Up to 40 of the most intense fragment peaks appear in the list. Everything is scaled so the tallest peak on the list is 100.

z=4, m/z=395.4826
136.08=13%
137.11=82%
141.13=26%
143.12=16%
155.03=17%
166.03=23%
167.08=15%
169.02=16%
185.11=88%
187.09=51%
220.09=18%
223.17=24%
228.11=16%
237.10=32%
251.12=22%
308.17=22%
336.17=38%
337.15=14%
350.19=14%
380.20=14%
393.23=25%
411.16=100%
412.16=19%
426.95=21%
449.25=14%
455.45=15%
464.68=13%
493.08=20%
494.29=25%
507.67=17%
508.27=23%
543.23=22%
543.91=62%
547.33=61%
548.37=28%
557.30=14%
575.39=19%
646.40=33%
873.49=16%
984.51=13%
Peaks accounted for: 185.11 is y1 +R(+10), 411.16 is y3 +PE, 547.33 is y4 +K(+8), 646.40 is y5 +V, 380.20 is y6^2 +L, 873.49 is y8 +GG, 336.17 is b3 +VVH, 449.25 is b4 +I, 393.23 is y3-H2O, 984.51 is y9-NH3, 308.17 is a3, 508.27 is b10-NH3^2 or b10-H2O^2, 412.16 is y3+i, 548.37 is y4+i
Ranking:
  VVHIEQGGLVK(+8)PER(+10) [0.99]
Theoretical neutral mass: 1577.9008 Da | Mass error: +0.3 ppm | Matched intensity: 44% | Bond coverage: 8 of 13 | Organism: Homo sapiens | Order not fixed by the main ion series: V1-H3, E5-Q6, P12-E13

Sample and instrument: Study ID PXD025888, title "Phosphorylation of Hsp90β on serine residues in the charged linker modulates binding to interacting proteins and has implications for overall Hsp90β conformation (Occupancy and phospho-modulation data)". In terms of species, the sample is from Homo sapiens. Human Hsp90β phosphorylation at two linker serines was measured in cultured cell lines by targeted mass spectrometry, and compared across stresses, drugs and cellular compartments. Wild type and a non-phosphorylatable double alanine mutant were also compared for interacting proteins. Measured on Orbitrap Fusion. Fragments were measured at unit resolution, so match them within 0.5 m/z.